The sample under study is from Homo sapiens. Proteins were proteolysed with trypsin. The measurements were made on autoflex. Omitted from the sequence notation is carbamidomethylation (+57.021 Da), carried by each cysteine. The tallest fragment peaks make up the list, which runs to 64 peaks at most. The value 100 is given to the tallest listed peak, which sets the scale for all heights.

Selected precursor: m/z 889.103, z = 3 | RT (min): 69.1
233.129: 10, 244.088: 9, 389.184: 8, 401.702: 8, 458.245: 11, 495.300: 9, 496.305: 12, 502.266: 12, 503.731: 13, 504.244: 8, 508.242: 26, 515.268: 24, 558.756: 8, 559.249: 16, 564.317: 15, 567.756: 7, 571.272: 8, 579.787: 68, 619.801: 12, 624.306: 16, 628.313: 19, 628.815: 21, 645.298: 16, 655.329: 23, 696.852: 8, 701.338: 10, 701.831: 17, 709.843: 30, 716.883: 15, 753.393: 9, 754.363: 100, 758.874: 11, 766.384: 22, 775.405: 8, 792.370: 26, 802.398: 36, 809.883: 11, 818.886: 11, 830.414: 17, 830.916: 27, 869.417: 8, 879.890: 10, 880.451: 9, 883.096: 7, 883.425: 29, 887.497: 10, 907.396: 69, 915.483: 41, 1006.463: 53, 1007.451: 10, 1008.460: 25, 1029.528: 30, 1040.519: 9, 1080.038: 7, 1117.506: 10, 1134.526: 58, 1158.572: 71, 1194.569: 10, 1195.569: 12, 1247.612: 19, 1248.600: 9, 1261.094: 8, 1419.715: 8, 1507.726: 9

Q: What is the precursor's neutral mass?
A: M = (m/z − 1.00728) × 3 = 2664.287 Da.

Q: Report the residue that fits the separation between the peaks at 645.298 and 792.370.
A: Subtraction gives 147.072, which matches the residue mass of phenylalanine (F) (147.068).

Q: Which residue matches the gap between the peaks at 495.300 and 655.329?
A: The match is cysteine (C) with carbamidomethylation: gap 160.029, residue mass 160.031.

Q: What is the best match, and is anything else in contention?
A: GRPLACFLNEPYLQVDFHTEMK
Probability: 99%
Lower-ranked matches: nothing close

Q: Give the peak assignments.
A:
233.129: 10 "?", 244.088: 9 "?", 389.184: 8 "y3-H2O", 401.702: 8 "b7++", 458.245: 11 "b8++", 495.300: 9 "b5", 496.305: 12 "?", 502.266: 12 "int(PYLQ)", 503.731: 13 "y8++", 504.244: 8 "int(FLNE)", 508.242: 26 "y4", 515.268: 24 "b9++", 558.756: 8 "y9-H2O++", 559.249: 16 "y9-NH3++", 564.317: 15 "?", 567.756: 7 "y9++", 571.272: 8 "b10-NH3++", 579.787: 68 "b10++", 619.801: 12 "b11-NH3++", 624.306: 16 "y10++", 628.313: 19 "b11++", 628.815: 21 "b11++ iso1", 645.298: 16 "y5", 655.329: 23 "b6", 696.852: 8 "?", 701.338: 10 "b12-NH3++", 701.831: 17 "?", 709.843: 30 "b12++", 716.883: 15 "?", 753.393: 9 "?", 754.363: 100 "y12++", 758.874: 11 "?", 766.384: 22 "b13++", 775.405: 8 "?", 792.370: 26 "y6", 802.398: 36 "b7", 809.883: 11 "y13-H2O++", 818.886: 11 "y13++", 830.414: 17 "b14++", 830.916: 27 "b14++ iso1", 869.417: 8 "?", 879.890: 10 "?", 880.451: 9 "?", 883.096: 7 "parent-H2O+++", 883.425: 29 "parent-NH3+++", 887.497: 10 "?", 907.396: 69 "y7", 915.483: 41 "b8", 1006.463: 53 "y8", 1007.451: 10 "?", 1008.460: 25 "?", 1029.528: 30 "b9", 1040.519: 9 "?", 1080.038: 7 "?", 1117.506: 10 "y9-NH3", 1134.526: 58 "y9", 1158.572: 71 "b10", 1194.569: 10 "b20++", 1195.569: 12 "?", 1247.612: 19 "y10", 1248.600: 9 "?", 1261.094: 8 "?", 1419.715: 8 "?", 1507.726: 9 "y12"

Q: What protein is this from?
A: Galectin-10 (CLC, Q05315), residues 24 to 45.

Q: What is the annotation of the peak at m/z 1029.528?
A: The peak at m/z 1029.528 belongs to b9, i.e. the first 9 residues (GRPLACFLN), charge 1+.

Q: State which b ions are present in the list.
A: b5, b6, b7, b8, b9, b10, b11, b12, b13, b14 and b20.